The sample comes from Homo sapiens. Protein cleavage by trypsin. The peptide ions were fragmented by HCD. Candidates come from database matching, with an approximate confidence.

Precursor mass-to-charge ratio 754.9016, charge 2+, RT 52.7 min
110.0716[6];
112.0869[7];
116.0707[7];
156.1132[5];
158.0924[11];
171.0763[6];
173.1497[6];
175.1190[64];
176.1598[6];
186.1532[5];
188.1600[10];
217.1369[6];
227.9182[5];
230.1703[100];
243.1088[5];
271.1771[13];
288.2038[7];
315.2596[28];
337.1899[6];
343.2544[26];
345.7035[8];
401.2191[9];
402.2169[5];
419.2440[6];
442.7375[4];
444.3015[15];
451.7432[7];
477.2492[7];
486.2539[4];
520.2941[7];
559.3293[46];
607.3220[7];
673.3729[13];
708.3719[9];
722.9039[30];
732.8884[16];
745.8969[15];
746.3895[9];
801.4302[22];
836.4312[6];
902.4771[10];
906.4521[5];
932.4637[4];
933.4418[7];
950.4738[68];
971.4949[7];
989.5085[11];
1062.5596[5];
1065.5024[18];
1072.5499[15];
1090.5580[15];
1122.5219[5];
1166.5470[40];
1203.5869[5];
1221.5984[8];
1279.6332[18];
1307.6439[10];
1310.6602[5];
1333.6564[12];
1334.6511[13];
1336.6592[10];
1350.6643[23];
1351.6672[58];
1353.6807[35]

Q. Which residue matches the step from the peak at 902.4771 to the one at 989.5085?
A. They sit 87.0314 apart, and that matches serine (S) (residue mass 87.0320).

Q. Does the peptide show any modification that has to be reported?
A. Yes. Present: a TMT 6/10/11-plex tag on the N-terminus.

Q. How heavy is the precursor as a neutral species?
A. Subtract 1.00728 from the m/z and multiply the result by 2: 1507.789 Da.

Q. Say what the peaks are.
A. 112.0869 imm(R-NH3), 158.0924 y1-NH3, 175.1190 y1, 230.1703 intact tag, 243.1088 int. NQ, 271.1771 y2-NH3, 288.2038 y2, 315.2596 a1, 343.2544 b1, 402.2169 y3-NH3, 419.2440 y3, 444.3015 b2, 520.2941 y4, 559.3293 b3, 607.3220 y5, 673.3729 b4, 708.3719 y6, 745.8969 prec-H2O++, 746.3895 prec-NH3++, 801.4302 b5, 836.4312 y7, 902.4771 b6, 932.4637 y8-H2O, 933.4418 y8-NH3, 950.4738 y8, 971.4949 b7-H2O, 989.5085 b7, 1062.5596 a8, 1065.5024 y9, 1072.5499 b8-H2O, 1090.5580 b8, 1166.5470 y10, 1203.5869 b9-H2O, 1221.5984 b9

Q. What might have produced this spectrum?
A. (tmt)-LTDNQTSTMIR
Estimated probability: 99%

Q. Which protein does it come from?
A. Protein argonaute-2 (AGO2, Q9UKV8), residues 356 to 366.

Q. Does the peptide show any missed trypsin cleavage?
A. Count: 0.

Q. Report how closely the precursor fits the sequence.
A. Calculated m/z: 754.9006; error: +1.3 ppm.